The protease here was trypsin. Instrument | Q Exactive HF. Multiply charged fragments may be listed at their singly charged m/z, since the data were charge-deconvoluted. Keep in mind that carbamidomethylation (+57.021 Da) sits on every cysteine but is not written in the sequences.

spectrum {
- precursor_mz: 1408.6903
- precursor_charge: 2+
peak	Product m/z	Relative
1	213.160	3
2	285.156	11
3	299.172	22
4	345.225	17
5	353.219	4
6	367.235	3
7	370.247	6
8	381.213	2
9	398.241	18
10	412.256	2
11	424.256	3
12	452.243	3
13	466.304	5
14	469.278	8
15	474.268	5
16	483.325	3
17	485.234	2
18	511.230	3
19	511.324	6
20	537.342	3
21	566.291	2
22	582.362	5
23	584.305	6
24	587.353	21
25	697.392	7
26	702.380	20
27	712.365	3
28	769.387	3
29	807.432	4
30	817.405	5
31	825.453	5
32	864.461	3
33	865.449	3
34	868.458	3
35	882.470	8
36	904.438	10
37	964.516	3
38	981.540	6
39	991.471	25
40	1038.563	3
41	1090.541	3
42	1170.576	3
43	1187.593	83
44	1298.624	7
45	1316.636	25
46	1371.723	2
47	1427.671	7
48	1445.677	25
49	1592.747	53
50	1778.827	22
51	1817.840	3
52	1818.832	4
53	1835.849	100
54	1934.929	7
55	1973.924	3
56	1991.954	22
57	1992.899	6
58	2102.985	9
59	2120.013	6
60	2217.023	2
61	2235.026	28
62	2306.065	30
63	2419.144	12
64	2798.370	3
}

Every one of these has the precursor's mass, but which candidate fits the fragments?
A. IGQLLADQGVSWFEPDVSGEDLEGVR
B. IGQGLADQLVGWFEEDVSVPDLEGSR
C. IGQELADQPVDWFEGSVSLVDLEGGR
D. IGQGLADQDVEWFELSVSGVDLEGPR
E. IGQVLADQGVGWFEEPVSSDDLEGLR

The answer is E. In terms of matched b and y ions, the counts are 3 for A, 2 for B, 1 for C, 2 for D and 29 for E.

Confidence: very high
Matched peaks: 213.160 (int(VL)), 285.156 (int(GQV)), 299.172 (b3), 345.225 (y3), 370.247 (a4), 381.213 (b4-17), 398.241 (b4), 412.256 (int(QVLA)), 474.268 (y4), 511.324 (b5), 582.362 (b6), 587.353 (y5), 697.392 (b7), 702.380 (y6), 807.432 (b8-18), 817.405 (y7), 825.453 (b8), 864.461 (b9-18), 865.449 (b9-17), 882.470 (b9), 904.438 (y8), 964.516 (b10-17), 981.540 (b10), 991.471 (y9), 1038.563 (b11), 1090.541 (y10), 1170.576 (y11-17), 1187.593 (y11), 1298.624 (y12-18), 1316.636 (y12), 1427.671 (y13-18), 1445.677 (y13), 1592.747 (y14), 1778.827 (y15), 1817.840 (y16-18), 1818.832 (y16-17), 1835.849 (y16), 1934.929 (y17), 1973.924 (y18-18), 1991.954 (y18), 2102.985 (y19-17), 2120.013 (y19), 2217.023 (y20-18), 2235.026 (y20), 2306.065 (y21), 2419.144 (y22)